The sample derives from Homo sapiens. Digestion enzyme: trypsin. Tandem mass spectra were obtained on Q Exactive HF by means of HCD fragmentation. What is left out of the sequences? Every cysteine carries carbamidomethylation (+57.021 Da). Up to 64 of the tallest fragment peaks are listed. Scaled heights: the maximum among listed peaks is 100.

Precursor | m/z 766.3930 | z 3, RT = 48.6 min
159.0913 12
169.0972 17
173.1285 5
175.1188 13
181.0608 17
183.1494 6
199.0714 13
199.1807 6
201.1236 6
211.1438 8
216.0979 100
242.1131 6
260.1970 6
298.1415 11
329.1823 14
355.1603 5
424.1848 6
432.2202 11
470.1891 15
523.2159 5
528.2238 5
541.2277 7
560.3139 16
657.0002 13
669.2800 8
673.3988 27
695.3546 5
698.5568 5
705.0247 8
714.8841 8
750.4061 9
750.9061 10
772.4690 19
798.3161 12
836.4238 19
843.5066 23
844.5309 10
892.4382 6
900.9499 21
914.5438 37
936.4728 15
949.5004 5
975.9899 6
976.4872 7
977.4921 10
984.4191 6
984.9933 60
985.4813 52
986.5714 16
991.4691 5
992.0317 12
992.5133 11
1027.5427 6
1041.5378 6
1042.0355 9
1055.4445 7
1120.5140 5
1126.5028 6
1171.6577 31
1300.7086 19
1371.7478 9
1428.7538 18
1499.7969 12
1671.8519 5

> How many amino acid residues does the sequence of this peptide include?
22 residues in total.

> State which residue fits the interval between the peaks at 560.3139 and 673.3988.
The observed gap, 113.0849, agrees with the residue mass of leucine or isoleucine (L/I), 113.0841.

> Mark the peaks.
175.1188 (y1 +R); 432.2202 (y3 +QE); 560.3139 (y4 +K); 673.3988 (y5 +L); 772.4690 (y6 +V); 843.5066 (y7 +A); 914.5438 (y8 +A); 1171.6577 (y10 +WA); 1300.7086 (y11 +E); 1371.7478 (y12 +A); 1428.7538 (y13 +G); 714.8841 (y13++); 1499.7969 (y14 +A); 750.4061 (y14++); 1671.8519 (y16 +GD); 836.4238 (y16++); 900.9499 (y17++ +E); 936.4728 (y18++ +A); 984.9933 (y19++ +P); 657.0002 (y19+++); 1041.5378 (y20++ +L); 216.0979 (b2 +SQ); 329.1823 (b3 +L); 1126.5028 (b12); 892.4382 (y17-NH3++); 975.9899 (y19-H2O++); 976.4872 (y19-NH3++); 199.0714 (b2-NH3); 169.0972 (internal PA); 183.1494 (internal LP-CO); 211.1438 (internal LP); 298.1415 (internal PAE); 355.1603 (internal PAEG); 470.1891 (internal PAEGD); 541.2277 (internal PAEGDA); 159.0913 (imm. W); 750.9061 (y14++ isotope); 1042.0355 (y20++ isotope)

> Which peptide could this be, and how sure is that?
1) SQLPAEGDAGAEWAAAVLKQER: 99%